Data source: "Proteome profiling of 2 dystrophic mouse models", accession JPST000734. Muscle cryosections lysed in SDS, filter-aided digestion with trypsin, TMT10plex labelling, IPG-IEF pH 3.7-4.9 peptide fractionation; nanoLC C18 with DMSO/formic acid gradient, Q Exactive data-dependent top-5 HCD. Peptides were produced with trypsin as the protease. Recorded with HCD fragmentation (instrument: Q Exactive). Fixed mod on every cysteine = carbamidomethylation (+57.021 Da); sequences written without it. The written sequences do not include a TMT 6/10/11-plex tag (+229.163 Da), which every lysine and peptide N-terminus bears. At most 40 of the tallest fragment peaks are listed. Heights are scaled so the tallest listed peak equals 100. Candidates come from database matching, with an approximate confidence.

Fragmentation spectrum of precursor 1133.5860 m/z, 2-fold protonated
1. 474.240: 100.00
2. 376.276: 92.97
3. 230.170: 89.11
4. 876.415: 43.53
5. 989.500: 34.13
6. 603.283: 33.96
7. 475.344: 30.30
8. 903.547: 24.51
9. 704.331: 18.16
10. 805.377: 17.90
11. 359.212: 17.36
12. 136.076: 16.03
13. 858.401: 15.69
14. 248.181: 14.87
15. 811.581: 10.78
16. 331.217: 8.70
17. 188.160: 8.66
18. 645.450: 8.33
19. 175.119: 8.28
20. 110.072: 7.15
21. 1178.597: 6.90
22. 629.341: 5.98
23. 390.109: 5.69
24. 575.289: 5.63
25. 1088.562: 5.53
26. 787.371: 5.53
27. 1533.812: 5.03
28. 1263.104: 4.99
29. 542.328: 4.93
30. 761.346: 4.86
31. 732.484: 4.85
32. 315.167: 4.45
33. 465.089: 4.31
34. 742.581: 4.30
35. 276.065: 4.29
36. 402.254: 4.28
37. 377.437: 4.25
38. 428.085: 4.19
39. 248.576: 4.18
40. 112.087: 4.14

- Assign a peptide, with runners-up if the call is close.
  EDETTALVCDNGSGLVK (prob. 99%)

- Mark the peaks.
  tag ion 230.170, CD internal 276.065, GSGL internal 315.167, a1 331.217, b1 359.212, y1 376.276, CDN internal 390.109, b2 474.240, y2 475.344, a3 575.289, b3 603.283, y4 645.450, b4 704.331, y5 732.484, b5-H2O 787.371, b5 805.377, b6-H2O 858.401, b6 876.415, y7 903.547, b7 989.500, b8 1088.562, y9 1178.597

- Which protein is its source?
  Actin, alpha skeletal muscle (Acta1, P68134), residues 4 to 20.

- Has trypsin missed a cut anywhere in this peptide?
  No site was missed.